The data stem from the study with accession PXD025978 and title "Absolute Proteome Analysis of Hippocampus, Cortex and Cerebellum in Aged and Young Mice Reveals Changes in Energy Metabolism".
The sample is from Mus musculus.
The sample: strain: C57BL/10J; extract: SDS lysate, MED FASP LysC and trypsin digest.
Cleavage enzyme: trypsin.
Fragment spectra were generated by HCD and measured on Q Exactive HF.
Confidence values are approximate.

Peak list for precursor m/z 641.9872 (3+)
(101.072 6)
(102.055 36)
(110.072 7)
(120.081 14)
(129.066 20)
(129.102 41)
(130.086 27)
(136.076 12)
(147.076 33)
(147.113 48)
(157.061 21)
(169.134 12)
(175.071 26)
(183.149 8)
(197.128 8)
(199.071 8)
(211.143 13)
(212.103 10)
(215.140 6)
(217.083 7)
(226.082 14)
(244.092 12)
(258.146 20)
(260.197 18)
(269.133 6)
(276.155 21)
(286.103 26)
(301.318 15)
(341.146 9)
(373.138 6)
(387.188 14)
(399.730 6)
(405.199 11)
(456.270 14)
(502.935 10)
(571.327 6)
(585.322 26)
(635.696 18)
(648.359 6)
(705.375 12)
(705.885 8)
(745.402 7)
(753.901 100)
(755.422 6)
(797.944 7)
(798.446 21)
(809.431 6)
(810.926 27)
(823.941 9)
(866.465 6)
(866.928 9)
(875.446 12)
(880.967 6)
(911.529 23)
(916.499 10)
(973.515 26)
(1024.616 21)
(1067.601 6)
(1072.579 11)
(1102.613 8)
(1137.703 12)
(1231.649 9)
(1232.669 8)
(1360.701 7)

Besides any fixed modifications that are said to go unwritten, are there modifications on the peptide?
No modification to report.

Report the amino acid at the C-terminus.
Lysine, symbol K.

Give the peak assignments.
147.113: y1 +K, 276.155: y2 +E, 405.199: y3 +E, 1067.601: y8, 648.359: y10^2 +EV, 705.375: y11^2 +N, 753.901: y12^2 +P, 810.926: y13^2 +N, 875.446: y14^2 +E, 175.071: b2 +SS, 129.102: y1-H2O, 130.086: y1-NH3, 258.146: y2-H2O, 387.188: y3-H2O, 866.928: y14-NH3^2, 157.061: b2-H2O, 286.103: b3-H2O, 147.076: a2, 199.071: int SE-H2O, 212.103: int NP, 217.083: int SE, 226.082: int EN-H2O, 244.092: int EN, 341.146: int ENP, 102.055: E immonium, 120.081: F immonium

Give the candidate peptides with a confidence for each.
1) SSENPNEVFRFLVEEK (99%)

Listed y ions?
y1, y2, y3, y8, y10, y11, y12, y13 and y14.

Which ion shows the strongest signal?
m/z 753.901 is identified as y12^2, representing the last 12 residues (PNEVFRFLVEEK), charge 2+.

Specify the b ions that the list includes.
b2.